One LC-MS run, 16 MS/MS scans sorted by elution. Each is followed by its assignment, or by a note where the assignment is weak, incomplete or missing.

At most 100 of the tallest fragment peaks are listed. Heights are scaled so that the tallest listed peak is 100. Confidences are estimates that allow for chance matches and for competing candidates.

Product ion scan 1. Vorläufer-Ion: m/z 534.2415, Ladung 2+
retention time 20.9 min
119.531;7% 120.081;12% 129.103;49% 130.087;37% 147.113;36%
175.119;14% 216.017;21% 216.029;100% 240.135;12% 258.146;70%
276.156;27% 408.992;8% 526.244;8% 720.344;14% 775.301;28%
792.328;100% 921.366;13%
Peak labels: none
Best candidate: not identified

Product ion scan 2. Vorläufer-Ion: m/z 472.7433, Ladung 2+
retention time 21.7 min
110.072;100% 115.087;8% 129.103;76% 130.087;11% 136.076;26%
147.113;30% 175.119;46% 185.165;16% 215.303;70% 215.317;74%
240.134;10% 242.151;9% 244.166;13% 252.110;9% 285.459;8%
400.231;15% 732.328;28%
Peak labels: none
Best candidate: unidentified

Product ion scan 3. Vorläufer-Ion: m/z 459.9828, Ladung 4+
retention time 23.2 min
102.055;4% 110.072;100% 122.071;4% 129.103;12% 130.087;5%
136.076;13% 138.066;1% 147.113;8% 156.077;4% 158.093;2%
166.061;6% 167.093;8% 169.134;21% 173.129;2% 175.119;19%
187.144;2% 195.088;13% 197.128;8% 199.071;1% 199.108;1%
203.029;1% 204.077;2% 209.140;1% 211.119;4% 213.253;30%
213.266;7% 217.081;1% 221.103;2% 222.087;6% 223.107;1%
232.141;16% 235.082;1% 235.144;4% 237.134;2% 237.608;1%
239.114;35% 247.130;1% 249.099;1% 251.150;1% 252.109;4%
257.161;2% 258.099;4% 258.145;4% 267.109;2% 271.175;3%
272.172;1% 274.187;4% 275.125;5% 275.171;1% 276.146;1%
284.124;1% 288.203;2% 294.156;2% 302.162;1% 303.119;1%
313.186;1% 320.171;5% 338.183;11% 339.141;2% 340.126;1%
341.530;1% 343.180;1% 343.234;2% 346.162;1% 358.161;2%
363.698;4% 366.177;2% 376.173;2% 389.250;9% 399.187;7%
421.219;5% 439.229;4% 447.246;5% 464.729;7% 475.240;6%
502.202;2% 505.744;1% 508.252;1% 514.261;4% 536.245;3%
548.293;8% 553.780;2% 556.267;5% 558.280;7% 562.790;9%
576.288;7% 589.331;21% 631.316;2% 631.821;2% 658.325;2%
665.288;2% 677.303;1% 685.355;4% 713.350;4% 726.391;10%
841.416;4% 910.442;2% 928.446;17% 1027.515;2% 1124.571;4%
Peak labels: none
Best candidate: no confident match

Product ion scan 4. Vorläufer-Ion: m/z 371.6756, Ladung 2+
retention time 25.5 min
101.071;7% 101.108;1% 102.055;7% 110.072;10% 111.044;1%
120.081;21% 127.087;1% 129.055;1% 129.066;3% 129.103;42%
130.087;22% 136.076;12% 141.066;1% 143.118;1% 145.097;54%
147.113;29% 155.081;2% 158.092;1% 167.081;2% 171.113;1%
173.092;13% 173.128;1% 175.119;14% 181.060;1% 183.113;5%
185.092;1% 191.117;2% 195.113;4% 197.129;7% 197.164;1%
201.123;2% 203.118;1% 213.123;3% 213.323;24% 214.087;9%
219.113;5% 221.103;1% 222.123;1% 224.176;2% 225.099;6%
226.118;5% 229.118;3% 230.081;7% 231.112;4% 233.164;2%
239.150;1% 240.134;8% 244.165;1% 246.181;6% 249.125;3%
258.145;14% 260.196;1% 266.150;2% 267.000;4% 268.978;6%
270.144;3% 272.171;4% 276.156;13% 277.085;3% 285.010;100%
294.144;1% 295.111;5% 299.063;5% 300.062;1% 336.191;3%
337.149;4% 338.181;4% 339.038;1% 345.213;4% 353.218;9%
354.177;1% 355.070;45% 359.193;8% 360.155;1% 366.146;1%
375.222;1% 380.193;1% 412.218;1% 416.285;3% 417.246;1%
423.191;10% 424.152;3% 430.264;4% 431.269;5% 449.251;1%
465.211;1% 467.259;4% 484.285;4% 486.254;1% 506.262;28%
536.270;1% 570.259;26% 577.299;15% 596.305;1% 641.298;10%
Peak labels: none
Best candidate: no confident match

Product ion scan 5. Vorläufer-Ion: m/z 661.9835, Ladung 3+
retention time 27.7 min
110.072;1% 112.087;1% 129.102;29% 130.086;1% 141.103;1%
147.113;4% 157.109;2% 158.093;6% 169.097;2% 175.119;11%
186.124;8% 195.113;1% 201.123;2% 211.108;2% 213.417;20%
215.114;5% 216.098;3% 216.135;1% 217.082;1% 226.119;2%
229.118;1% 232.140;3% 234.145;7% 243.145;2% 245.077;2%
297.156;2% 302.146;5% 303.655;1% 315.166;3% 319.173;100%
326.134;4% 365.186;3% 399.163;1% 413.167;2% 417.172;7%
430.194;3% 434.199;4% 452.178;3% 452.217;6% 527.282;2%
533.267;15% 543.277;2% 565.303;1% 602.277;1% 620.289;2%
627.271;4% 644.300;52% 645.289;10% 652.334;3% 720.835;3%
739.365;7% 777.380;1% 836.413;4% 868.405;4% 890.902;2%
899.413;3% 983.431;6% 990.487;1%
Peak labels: none
Best candidate: no peptide assigned

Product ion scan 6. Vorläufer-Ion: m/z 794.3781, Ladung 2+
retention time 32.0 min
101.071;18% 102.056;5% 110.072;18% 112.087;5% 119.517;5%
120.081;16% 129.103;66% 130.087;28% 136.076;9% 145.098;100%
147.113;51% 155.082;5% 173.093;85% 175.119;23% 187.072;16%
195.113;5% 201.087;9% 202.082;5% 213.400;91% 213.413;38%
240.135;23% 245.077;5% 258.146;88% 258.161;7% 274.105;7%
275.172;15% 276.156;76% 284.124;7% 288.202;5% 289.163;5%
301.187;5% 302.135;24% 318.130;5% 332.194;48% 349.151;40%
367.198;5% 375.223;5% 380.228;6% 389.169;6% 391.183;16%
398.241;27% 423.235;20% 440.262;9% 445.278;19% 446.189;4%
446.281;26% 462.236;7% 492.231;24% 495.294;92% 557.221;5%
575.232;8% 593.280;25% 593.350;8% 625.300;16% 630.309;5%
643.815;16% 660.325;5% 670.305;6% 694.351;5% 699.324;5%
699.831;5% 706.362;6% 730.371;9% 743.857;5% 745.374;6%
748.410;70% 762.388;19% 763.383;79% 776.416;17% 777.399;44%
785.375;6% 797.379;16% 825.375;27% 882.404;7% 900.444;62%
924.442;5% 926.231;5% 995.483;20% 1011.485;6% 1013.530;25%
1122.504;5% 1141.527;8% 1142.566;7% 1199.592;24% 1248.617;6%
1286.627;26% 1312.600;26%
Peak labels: none
Best candidate: unknown

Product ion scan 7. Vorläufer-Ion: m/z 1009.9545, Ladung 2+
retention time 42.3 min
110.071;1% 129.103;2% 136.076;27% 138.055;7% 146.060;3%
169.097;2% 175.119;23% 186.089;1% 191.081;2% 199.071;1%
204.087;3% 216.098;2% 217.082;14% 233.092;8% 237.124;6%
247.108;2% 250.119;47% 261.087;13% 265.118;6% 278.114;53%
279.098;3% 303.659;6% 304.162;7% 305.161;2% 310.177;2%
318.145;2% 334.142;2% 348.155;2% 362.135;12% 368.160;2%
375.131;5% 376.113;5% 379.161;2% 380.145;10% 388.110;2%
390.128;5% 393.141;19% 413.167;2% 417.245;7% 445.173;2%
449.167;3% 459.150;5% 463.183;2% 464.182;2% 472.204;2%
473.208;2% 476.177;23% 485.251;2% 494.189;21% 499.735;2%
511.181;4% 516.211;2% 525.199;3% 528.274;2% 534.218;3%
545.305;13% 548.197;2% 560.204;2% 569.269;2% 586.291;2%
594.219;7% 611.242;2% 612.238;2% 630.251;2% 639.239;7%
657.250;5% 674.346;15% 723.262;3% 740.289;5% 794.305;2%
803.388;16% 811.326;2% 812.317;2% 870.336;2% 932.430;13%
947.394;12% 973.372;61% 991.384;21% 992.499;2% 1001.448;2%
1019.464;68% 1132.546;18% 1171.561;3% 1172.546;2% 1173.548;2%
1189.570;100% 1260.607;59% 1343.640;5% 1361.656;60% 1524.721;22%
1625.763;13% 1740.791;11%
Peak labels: none
Best candidate: not identified

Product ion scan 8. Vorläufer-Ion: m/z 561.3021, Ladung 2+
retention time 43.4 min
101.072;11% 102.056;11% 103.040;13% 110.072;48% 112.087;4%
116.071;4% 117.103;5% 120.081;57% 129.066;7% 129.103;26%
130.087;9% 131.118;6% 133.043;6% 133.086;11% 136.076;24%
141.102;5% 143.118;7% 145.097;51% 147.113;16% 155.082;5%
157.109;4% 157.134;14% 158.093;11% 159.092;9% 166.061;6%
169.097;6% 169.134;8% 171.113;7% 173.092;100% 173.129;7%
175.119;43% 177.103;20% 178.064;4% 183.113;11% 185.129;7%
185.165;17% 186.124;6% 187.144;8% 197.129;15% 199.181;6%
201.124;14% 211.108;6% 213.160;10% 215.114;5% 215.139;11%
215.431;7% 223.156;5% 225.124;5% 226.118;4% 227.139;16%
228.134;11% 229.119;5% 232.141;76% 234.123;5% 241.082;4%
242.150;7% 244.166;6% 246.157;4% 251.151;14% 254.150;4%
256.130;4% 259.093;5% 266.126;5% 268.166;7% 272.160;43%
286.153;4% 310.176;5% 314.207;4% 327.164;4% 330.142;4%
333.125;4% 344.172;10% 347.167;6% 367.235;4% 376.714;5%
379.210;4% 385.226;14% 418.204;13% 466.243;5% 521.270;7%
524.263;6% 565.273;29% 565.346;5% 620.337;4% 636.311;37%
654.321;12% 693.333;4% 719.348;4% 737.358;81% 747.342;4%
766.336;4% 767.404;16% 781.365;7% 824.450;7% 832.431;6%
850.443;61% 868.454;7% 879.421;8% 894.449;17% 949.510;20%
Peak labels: none
Best candidate: no peptide assigned

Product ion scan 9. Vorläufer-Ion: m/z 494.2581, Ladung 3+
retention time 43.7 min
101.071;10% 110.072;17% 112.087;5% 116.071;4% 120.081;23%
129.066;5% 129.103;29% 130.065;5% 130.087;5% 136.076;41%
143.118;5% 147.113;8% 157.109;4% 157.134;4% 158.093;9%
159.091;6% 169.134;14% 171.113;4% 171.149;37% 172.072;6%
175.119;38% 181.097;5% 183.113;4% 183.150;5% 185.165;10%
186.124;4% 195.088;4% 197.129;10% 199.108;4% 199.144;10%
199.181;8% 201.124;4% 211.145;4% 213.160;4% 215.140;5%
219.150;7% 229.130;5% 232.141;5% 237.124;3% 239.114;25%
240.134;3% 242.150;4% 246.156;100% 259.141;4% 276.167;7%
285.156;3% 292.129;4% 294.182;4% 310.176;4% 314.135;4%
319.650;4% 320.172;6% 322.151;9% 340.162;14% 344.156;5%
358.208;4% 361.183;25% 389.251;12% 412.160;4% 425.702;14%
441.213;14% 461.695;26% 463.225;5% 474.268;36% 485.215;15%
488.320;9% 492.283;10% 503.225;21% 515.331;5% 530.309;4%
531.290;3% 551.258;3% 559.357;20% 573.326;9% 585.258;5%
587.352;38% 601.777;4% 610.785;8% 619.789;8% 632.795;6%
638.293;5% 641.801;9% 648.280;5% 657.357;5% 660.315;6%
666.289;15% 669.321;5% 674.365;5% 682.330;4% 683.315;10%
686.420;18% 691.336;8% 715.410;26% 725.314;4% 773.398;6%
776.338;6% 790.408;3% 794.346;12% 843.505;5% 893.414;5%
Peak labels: none
Best candidate: unknown

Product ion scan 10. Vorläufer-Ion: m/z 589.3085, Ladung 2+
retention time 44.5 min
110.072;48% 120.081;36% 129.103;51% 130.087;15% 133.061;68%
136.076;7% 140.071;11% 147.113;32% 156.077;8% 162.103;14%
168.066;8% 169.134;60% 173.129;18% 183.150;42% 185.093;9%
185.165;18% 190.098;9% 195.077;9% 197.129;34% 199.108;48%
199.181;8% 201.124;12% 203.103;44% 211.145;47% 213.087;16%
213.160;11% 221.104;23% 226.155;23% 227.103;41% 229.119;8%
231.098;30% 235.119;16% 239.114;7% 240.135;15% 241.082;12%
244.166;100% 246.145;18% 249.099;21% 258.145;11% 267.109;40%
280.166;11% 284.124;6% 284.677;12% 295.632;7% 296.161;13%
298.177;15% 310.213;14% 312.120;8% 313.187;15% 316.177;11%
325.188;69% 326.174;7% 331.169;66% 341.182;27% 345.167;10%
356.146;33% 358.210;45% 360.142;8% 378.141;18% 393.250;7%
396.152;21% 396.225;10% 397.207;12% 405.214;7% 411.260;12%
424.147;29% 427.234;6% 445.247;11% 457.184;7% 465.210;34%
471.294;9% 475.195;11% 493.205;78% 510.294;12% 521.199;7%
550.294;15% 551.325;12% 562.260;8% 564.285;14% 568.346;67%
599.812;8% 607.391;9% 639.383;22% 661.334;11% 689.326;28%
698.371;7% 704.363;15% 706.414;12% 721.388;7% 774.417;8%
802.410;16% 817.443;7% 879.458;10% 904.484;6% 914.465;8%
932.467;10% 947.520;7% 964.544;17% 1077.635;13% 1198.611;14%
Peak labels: none
Best candidate: no confident match

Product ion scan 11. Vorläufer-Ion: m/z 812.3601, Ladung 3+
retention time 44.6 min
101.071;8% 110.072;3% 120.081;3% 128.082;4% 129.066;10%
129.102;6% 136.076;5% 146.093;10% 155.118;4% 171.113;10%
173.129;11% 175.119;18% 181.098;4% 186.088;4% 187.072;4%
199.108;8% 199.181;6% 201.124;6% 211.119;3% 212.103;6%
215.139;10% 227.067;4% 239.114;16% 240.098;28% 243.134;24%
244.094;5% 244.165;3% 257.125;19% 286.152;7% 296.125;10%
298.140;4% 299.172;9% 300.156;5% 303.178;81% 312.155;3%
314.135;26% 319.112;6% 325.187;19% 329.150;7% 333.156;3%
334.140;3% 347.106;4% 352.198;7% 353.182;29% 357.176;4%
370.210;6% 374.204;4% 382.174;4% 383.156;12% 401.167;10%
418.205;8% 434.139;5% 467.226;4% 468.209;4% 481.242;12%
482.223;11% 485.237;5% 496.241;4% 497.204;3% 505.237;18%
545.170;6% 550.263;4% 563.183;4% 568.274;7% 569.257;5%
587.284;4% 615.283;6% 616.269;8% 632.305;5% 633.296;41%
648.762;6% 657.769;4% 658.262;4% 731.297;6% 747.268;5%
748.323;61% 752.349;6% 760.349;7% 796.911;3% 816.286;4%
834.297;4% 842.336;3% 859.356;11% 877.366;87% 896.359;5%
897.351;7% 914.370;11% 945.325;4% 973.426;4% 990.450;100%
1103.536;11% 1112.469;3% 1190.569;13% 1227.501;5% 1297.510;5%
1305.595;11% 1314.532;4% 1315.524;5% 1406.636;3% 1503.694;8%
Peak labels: none
Best candidate: unidentified

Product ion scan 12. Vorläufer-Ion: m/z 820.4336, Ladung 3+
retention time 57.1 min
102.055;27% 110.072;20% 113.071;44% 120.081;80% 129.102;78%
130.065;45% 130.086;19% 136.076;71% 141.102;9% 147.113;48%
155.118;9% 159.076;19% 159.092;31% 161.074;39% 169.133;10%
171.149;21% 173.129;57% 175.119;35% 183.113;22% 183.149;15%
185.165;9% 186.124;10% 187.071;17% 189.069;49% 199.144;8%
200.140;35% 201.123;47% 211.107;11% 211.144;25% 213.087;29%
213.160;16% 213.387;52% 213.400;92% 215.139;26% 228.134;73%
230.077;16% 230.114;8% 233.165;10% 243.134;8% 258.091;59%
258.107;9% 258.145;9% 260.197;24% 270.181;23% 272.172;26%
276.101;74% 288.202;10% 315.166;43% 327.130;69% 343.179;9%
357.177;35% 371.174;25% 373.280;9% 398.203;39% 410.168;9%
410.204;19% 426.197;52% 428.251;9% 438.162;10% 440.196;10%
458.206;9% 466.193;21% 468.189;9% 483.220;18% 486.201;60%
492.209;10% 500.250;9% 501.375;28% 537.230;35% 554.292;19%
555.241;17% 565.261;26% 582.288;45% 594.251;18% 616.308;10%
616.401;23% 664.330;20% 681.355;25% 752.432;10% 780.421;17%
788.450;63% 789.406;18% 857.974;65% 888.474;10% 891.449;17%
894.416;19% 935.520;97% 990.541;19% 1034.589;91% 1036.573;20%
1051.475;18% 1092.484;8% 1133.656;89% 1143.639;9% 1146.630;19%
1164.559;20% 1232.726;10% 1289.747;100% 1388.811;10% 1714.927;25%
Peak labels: none
Best candidate: unassigned
Several fragments fit a peptide of similar m/z: GMSLNLEPDNVGVVVFGNDKLIK/3 at m/z 820.10, with y1 147.11, b2 189.07, y2 260.20, b3 276.10, y3 373.28, y4 501.38, b6 616.31, y5 616.40

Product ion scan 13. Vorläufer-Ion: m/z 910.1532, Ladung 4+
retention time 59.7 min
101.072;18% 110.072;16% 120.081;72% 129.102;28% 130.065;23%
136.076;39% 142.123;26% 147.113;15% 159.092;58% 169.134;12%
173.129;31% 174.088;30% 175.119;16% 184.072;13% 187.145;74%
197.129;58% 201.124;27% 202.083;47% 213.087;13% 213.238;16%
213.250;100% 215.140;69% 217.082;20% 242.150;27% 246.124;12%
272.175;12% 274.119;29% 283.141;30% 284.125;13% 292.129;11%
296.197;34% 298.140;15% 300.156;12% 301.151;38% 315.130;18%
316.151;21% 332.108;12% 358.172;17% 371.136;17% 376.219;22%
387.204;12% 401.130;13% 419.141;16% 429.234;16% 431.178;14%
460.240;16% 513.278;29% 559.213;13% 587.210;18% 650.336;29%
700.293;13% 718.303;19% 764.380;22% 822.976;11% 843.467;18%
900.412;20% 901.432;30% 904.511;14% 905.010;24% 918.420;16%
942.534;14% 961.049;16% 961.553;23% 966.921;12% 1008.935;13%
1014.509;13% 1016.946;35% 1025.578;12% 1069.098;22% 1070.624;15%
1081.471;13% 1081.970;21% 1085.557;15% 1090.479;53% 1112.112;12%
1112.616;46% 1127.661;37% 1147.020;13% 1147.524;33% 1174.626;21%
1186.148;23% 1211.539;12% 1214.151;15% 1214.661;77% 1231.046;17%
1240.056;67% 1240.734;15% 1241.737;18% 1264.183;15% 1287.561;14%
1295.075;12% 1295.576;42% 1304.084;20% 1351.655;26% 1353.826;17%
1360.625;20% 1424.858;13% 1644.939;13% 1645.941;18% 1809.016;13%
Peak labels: none
Best candidate: no peptide assigned

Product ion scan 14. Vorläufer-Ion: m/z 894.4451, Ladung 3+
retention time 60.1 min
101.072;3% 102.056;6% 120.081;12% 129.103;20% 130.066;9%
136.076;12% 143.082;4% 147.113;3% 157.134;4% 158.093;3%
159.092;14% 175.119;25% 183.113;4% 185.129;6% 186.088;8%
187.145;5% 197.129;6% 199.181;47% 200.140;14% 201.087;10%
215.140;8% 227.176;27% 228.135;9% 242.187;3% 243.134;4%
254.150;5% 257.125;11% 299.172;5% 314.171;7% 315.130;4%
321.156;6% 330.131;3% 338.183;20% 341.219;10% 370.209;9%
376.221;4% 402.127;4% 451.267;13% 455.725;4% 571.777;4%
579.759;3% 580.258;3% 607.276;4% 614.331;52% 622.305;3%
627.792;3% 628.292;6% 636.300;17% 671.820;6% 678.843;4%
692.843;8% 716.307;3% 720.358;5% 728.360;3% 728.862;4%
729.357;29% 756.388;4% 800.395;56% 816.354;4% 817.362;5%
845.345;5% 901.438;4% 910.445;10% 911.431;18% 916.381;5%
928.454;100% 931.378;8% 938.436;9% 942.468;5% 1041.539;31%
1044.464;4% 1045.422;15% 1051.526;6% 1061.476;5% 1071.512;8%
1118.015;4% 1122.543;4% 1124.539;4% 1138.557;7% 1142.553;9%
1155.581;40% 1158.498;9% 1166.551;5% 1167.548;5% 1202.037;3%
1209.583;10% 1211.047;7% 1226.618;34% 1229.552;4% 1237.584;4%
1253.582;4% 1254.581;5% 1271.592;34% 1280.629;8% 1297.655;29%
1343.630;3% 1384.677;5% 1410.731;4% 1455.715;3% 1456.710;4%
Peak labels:
y1 +R: 175.12
y2 +Y: 338.18
y3 +L: 451.27
y4 +Y: 614.33
y5 +D: 729.36
y6 +A: 800.40
y7 +Q: 928.45
y8 +I: 1041.54
y9 +N: 1155.58
y10 +A: 1226.62
y11 +A: 1297.66
y12 +I: 1410.73
b2 +LL: 227.18
b3 +N: 341.22
y1-NH3: 158.09
y2-NH3: 321.16
y7-H2O: 910.45
y7-NH3: 911.43
y7-H2O^2+: 455.73
y9-NH3: 1138.56
y10-NH3: 1209.58
y11-NH3: 1280.63
b10-NH3: 1124.54
b11-NH3: 1253.58
a2: 199.18
int AA: 143.08
int IA-CO: 157.13
int IA: 185.13
int AN: 186.09
int LN-CO: 200.14
int EA: 201.09
int EI-CO: 215.14
int LN: 228.14
int EI: 243.13
int AAN: 257.13
int ANI: 299.17
int AEI: 314.17
int QAD: 315.13
int EAE: 330.13
int IAAN: 370.21
Imm-Q: 101.07
Imm-E: 102.06
Imm-Y: 136.08
Imm-W: 159.09
b11-NH3 isotope: 1254.58
Best candidate: LLNNGDKWEAEIAANIQADYLYR with an M+1 precursor
Assignment confidence: high, 90%
Other candidates: none in contention
Theoretical neutral mass: 2679.3293 Da

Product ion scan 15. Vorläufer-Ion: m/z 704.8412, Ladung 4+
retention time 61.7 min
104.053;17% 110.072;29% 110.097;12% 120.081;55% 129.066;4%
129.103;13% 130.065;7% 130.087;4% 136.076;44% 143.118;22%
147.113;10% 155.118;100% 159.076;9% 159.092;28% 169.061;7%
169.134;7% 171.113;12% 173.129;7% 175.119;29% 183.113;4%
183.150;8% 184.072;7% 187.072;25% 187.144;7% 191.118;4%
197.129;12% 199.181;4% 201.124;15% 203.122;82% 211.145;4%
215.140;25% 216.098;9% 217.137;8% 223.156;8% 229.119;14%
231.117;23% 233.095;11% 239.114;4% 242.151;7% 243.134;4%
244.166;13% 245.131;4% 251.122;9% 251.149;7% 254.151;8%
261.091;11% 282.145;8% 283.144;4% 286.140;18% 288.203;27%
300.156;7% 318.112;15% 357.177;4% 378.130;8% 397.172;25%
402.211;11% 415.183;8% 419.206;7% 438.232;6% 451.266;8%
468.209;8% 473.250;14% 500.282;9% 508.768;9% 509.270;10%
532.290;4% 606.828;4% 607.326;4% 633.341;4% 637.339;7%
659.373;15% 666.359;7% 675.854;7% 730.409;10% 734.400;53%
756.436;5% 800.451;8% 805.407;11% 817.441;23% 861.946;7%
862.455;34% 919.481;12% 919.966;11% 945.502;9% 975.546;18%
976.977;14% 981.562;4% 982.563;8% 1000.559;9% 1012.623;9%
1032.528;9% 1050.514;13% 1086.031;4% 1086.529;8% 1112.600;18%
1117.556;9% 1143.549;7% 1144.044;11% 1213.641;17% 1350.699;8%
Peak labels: none
Best candidate: not identified

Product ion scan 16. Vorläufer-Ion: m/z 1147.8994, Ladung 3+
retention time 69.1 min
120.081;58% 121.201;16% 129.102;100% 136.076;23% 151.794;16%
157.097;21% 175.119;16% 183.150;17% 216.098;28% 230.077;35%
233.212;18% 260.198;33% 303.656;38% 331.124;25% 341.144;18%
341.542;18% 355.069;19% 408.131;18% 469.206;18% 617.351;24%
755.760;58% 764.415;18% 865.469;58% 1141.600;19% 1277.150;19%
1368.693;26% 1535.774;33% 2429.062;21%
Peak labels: none
Best candidate: unknown

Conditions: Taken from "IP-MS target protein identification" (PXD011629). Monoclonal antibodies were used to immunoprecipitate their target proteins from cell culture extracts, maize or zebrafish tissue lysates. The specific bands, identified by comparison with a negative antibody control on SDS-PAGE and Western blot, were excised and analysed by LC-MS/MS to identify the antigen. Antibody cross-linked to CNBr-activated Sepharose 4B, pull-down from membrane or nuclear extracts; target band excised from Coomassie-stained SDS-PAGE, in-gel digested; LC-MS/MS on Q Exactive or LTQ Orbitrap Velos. Experimental condition: material: SDS-PAGE gel band of immunoprecipitate; treatment: immunoprecipitation with monoclonal antibody; extract: antibody pull-down, in-gel digest. The peptides result from digestion with trypsin. For these spectra the fragmentation method was HCD.